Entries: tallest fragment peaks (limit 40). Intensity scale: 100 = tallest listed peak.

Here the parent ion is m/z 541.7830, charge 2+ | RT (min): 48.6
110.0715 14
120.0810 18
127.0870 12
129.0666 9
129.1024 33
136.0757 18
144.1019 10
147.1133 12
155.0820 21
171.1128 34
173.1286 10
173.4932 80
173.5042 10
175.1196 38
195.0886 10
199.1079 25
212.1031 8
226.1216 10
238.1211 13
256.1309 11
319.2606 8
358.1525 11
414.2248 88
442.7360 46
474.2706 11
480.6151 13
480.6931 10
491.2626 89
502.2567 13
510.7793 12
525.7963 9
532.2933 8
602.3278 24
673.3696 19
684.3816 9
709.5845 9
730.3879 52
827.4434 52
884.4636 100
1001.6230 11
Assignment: TPGPGAQS[+27.9949]ALR
Chance of being right: 0.85
Other candidates: something else, 0.15
Precursor error: -0.2 ppm
Share of listed intensity explained: 67%
Cleavages seen: 8 of 10
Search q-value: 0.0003
Residues the ladder does not order: S8-L10
Peaks accounted for:
110.0715 14 ?
120.0810 18 ?
127.0870 12 int PG-CO
129.0666 9 int GA
129.1024 33 ?
136.0757 18 ?
144.1019 10 ?
147.1133 12 ?
155.0820 21 int PG
171.1128 34 a2+
173.1286 10 ?
173.4932 80 ?
173.5042 10 ?
175.1196 38 y1+
195.0886 10 ?
199.1079 25 b2+
212.1031 8 int GPG
226.1216 10 int PGA
238.1211 13 b3-H2O+
256.1309 11 b3+
319.2606 8 ?
358.1525 11 ?
414.2248 88 y8++
442.7360 46 y9++
474.2706 11 y4+
480.6151 13 ?
480.6931 10 ?
491.2626 89 y10++
502.2567 13 ?
510.7793 12 ?
525.7963 9 ?
532.2933 8 ?
602.3278 24 y5+
673.3696 19 y6+
684.3816 9 ?
709.5845 9 ?
730.3879 52 y7+
827.4434 52 y8+
884.4636 100 y9+
1001.6230 11 ?

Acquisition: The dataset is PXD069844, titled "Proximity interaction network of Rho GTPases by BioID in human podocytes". The analysed material came from Homo sapiens. Experimental condition: material: immortalized podocytes, streptavidin pulldown; treatment: BioID bait Cdc42; genotype: wild type. Protease for the digest: trypsin. The peptides were measured on Orbitrap Fusion.